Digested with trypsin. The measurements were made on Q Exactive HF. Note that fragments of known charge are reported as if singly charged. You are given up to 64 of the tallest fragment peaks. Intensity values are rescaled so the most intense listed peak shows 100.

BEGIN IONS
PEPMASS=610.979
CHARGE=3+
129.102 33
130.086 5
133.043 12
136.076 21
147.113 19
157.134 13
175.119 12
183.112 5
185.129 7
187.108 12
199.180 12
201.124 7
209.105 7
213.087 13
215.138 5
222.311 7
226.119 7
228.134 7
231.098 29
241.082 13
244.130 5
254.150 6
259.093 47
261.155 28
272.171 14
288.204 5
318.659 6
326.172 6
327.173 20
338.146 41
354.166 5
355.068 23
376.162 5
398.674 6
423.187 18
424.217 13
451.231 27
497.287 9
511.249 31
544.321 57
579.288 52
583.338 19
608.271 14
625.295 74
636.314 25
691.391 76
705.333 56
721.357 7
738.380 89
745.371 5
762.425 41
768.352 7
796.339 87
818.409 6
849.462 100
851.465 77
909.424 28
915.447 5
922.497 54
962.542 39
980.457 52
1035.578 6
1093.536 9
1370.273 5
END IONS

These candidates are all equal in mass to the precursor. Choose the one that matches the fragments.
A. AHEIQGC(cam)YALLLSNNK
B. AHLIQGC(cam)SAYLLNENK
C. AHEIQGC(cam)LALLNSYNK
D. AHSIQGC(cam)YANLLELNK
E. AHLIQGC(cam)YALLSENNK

Choice C, AHEIQGC(cam)LALLNSYNK. Matched b and y ion counts: 12 for A, 4 for B, 21 for C, 4 for D and 3 for E.

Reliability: 99%
Fragment assignments: y6 = 738.380 | b7 = 796.339 | y7 = 851.465 | y5 = 625.295 | y8 = 922.497 | b5 = 579.288 | b9 = 980.457 | b3 = 338.146 | y1-H2O = 129.102 | y4 = 511.249 | b8 = 909.424 | y2 = 261.155 | b4 = 451.231 | b6 = 636.314 | imm. Y = 136.076 | y1 = 147.113 | y5-NH3 = 608.271 | y3 = 424.217 | internal LA-CO = 157.134 | imm. C(cam) = 133.043 | b10 = 1093.536 | b4++ = 226.119 | internal LA = 185.129 | b2 = 209.105 | y6-NH3 = 721.357 | internal LN = 228.134 | b6++ = 318.659 | b7++ = 398.674 | y9 = 1035.578 | y2-NH3 = 244.130 | y1-NH3 = 130.086